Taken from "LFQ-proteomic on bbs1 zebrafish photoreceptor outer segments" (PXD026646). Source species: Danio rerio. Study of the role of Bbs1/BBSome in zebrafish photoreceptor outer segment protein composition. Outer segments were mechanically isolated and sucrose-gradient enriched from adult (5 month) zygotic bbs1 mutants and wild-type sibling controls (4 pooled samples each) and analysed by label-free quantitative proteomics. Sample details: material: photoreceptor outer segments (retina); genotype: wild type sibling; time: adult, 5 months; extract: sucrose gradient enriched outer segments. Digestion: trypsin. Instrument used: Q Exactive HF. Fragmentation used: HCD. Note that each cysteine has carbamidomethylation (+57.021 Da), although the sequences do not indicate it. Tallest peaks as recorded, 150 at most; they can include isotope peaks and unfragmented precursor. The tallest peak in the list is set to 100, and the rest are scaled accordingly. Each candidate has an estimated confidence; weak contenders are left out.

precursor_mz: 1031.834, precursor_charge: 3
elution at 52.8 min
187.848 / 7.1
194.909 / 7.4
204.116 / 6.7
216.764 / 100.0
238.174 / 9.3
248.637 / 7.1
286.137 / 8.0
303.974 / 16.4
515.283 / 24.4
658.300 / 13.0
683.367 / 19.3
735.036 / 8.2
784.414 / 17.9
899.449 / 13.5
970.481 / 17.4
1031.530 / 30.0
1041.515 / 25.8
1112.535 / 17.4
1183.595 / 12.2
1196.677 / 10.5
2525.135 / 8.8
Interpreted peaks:
* 286.137 = int. PTS
* 515.283 = y5
* 658.300 = b6
* 683.367 = y7
* 784.414 = y8
* 899.449 = y9
* 970.481 = y10
* 1041.515 = y11
* 1112.535 = y25-H2O 2+
* 1183.595 = y13
Peptide call: TESKPDPPPTSASTEAAATAAAAADTPAPAAEK, probable, 90%
PTMs: none
Explained intensity: 44%
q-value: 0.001
Protein match: Synaptic vesicle membrane protein VAT-1 homolog (vat1, Q8JFV8)
Position in protein: 30-62
Species: Danio rerio
Observed mass: 3092.480 Da